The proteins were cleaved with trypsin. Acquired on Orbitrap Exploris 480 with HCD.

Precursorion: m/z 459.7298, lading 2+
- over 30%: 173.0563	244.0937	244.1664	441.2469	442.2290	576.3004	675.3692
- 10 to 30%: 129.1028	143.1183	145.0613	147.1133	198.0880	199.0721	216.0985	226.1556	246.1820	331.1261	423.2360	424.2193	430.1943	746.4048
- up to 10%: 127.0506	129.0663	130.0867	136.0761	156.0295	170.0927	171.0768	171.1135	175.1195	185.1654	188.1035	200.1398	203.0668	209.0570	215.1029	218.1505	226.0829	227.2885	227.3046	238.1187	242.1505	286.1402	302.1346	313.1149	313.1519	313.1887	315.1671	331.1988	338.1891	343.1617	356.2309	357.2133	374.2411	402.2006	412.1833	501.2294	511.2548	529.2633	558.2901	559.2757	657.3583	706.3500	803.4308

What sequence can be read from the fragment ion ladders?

At charge 2+, a precursor m/z of 459.7298 gives a neutral mass of 917.445 Da.

With water plus a proton (19.018) as the starting point, the y ladder from the C-terminus reads:
y1 147.1133: +128.0955 = K
y2 246.1820: +99.0687 = V
y3 374.2411: +128.0591 = Q
y5 576.3004: +202.0593 = a gap that could be A + M, or D + S
y6 675.3692: +99.0688 = V
y7 746.4048: +71.0356 = A
y8 803.4308: +57.0260 = G
MH+ minus the last y ion: 115.02 = possibly D

b ions read from the N-terminal end; the starting point is a proton (1.007):
b2 173.0563: +172.0490 = a gap that could be D + G
b3 244.0937: +71.0374 = A
b4 343.1617: +99.0680 = V

Result: [115.02 Da]GAV[202.0593 Da]QVK, incomplete where a mass is shown.

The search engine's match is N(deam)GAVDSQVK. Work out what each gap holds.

N(deam) accounts for the 115.02 gap (calc. 115.027).
DS accounts for the 202.0593 gap (calc. 202.059).
The whole peptide comes to 917.445 Da, against 917.445 measured.

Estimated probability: 98%
Marked peaks: 147.1133 = y1 | 246.1820 = y2 | 374.2411 = y3 | 576.3004 = y5 | 675.3692 = y6 | 338.1891 = y6^2 | 746.4048 = y7 | 803.4308 = y8 | 173.0563 = b2 | 244.0937 = b3 | 343.1617 = b4 | 129.1028 = y1-H2O | 130.0867 = y1-NH3 | 356.2309 = y3-H2O | 357.2133 = y3-NH3 | 558.2901 = y5-H2O | 559.2757 = y5-NH3 | 657.3583 = y6-H2O | 156.0295 = b2-NH3 | 226.0829 = b3-H2O | 145.0613 = a2 | 216.0985 = a3 | 315.1671 = a4 | 129.0663 = internal GA | 143.1183 = internal AV-CO | 171.1135 = internal AV | 203.0668 = internal DS | 215.1029 = internal VD | 286.1402 = internal AVD | 302.1346 = internal VDS | 313.1149 = internal DSQ-H2O | 331.1261 = internal DSQ | 430.1943 = internal VDSQ